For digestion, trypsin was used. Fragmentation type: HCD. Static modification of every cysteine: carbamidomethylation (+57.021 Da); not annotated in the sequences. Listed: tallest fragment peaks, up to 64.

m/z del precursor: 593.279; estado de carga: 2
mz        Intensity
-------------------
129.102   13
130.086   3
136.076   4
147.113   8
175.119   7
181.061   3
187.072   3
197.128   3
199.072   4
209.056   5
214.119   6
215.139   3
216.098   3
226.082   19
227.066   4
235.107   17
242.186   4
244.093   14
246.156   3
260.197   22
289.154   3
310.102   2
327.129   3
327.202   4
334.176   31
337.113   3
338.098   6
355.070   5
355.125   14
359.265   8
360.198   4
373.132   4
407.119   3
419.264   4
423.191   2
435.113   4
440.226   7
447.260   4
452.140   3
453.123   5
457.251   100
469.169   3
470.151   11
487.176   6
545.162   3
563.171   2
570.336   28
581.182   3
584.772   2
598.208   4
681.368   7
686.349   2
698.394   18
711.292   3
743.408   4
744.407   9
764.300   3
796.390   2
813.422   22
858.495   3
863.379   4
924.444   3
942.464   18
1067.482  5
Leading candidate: ENEDQLPNAR
Match probability: 0.99
Could also be: none
Modified residues: none
Elemental formula: C47H76N16O20
Calculated monoisotopic mass: 1184.5422 Da
Bond coverage: 8 of 9
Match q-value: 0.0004
Marked peaks:
mz,ion
175.12,y1
216.10,a2
226.08,b2-H2O
227.07,b2-NH3
244.09,b2
246.16,y2
355.13,b3-H2O
360.20,y3
373.13,b3
440.23,y4-NH3
457.25,y4
470.15,b4-H2O
487.18,internal-NEDQ
570.34,y5
598.21,b5-H2O
681.37,y6-NH3
698.39,y6
711.29,b6-H2O
796.39,y7-NH3
813.42,y7
924.44,y8-H2O
942.46,y8